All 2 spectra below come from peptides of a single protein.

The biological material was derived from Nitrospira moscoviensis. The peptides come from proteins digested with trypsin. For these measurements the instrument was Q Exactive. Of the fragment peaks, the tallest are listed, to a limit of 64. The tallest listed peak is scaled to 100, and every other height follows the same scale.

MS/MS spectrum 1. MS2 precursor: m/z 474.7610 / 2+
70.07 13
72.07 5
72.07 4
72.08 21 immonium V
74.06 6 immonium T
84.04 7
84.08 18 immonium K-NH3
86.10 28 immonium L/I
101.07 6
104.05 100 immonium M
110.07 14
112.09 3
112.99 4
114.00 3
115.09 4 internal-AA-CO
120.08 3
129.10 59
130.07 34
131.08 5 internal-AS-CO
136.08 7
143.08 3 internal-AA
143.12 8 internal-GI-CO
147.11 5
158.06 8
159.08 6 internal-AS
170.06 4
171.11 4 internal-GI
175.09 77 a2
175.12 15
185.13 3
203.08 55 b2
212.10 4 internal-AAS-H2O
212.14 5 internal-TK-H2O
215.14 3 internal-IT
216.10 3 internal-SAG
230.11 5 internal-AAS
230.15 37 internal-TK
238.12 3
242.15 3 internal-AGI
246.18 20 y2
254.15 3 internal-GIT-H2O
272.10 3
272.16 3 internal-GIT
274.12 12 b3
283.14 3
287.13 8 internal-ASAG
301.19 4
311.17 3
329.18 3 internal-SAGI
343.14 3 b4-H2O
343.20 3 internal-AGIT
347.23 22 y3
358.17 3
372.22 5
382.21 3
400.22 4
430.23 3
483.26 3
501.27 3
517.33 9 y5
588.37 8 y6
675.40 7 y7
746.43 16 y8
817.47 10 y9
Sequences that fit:
1) MAASAGITKV [very strong]

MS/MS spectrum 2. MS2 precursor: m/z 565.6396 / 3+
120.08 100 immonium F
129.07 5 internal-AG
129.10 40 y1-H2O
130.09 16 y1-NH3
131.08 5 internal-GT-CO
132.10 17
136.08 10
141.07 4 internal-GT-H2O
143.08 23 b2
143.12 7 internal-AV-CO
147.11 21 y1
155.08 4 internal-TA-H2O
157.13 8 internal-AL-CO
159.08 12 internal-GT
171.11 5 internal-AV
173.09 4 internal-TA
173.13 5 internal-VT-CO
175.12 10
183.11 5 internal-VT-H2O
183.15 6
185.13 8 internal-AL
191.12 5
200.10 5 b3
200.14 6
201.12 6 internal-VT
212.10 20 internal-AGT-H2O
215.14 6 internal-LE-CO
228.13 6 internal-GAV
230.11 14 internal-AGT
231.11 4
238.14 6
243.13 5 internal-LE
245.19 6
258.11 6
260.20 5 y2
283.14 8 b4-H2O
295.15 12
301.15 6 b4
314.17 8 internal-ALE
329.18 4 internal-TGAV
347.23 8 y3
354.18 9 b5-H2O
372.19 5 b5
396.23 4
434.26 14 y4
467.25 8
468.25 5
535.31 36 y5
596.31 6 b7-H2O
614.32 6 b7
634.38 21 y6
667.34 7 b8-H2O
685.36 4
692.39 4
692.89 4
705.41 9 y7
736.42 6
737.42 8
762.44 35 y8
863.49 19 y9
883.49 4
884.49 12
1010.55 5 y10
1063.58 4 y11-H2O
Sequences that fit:
1) AAGTALEAFTGAVTSSLK [very strong]

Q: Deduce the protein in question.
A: HU, DNA-binding transcriptional regulator, beta subunit (hupB, A0A0K2G735).

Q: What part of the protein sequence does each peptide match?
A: MAASAGITKV (10-19), AAGTALEAFTGAVTSSLK (20-37).

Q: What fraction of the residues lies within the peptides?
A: The peptides cover 28 of the 90 residues, i.e. 31%.